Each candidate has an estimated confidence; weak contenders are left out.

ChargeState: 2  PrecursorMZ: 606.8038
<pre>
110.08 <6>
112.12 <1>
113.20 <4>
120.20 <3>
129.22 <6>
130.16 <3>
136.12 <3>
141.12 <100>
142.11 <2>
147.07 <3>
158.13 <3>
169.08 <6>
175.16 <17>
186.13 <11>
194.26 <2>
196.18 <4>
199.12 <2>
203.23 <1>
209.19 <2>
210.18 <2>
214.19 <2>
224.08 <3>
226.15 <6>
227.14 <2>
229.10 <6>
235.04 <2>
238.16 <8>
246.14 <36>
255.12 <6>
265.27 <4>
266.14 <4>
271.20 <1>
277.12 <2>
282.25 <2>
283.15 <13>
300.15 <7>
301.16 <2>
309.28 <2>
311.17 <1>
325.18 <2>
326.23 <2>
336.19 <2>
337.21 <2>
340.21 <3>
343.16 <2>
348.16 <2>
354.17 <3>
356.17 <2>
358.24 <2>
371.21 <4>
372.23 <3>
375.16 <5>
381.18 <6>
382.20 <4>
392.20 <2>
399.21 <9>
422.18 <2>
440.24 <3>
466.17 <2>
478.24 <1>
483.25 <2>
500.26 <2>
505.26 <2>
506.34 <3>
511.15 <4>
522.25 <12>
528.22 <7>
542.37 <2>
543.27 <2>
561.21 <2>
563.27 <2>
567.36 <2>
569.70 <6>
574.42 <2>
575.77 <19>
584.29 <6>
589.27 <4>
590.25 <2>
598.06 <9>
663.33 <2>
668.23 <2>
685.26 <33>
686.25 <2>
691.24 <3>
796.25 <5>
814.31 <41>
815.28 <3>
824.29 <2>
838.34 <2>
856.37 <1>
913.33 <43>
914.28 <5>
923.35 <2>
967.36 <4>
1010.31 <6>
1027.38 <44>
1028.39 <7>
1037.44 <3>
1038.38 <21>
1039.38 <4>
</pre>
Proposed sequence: K[Carbamidomethyl]NVEYFEAR (confidence 85%)
Modifications: carbamidomethylation on K1
Theoretical neutral mass: 1211.5935 Da
Error: -0.4 ppm
Share of listed intensity explained: 52%
Marked peaks: 175.16 y1, 246.14 y2, 375.16 y3, 522.25 y4, 685.26 y5, 814.31 y6, 913.33 y7, 1027.38 y8, 300.15 b2, 399.21 b3, 528.22 b4, 691.24 b5, 838.34 b6, 967.36 b7, 1038.38 b8, 229.10 y2-NH3, 796.25 y6-H2O, 283.15 b2-NH3, 381.18 b3-H2O, 371.21 a3, 500.26 a4, 598.06 p-H2O++, 136.12 Imm-Y, 686.25 y5 13C, 815.28 y6 13C, 914.28 y7 13C, 1028.39 y8 13C, 1039.38 b8 13C

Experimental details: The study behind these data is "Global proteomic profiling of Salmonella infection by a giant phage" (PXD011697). In terms of species, the sample is from Salmonella phage SPN3US. Digestion was done with trypsin. Instrument for these spectra: Orbitrap Fusion Lumos. Fragment tolerance: 0.5 m/z.